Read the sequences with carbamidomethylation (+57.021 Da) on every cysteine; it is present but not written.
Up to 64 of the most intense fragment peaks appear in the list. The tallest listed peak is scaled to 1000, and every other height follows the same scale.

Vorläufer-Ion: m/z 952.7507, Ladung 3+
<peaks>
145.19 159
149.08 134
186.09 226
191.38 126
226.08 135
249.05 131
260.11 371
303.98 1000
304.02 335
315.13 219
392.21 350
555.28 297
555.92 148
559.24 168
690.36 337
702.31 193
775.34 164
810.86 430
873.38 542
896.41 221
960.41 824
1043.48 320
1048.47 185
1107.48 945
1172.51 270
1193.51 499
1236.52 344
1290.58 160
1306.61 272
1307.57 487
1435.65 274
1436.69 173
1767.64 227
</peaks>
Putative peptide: MQEGIDKDEFIENAEFSGNM[Oxidation]YGTSK
Assignment confidence: 99%
PTMs: oxidation on M20
Monoisotopic mass: 2855.2266 Da
Explained intensity: 67%
Bond coverage: 12 of 24
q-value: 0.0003
Measured neutral mass: 2855.230 Da
Stretches of unproven order: M1-Q2, E3-F10, G18-N19, G22-K25
Assigned peaks: 1107.48 (y10), 960.41 (y9), 873.38 (y8), 1193.51 (b10), 1307.57 (y12), 810.86 (b14^2+), 260.11 (b2), 392.21 (y4), 1236.52 (y11), 1043.48 (y10-64), 555.28 (y5), 1435.65 (b12), 1306.61 (b11), 186.09 (internal NA), 896.41 (y9-64), 315.13 (internal QEG), 702.31 (y6), 775.34 (b13^2+), 1290.58 (y23-17^2+)

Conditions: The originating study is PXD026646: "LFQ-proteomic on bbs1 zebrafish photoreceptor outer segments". organism=Danio rerio. The sample: material: photoreceptor outer segments (retina); genotype: wild type sibling; time: adult, 5 months; extract: sucrose gradient enriched outer segments. For digestion, trypsin was used. Tandem mass spectra were obtained on Q Exactive HF by means of HCD fragmentation.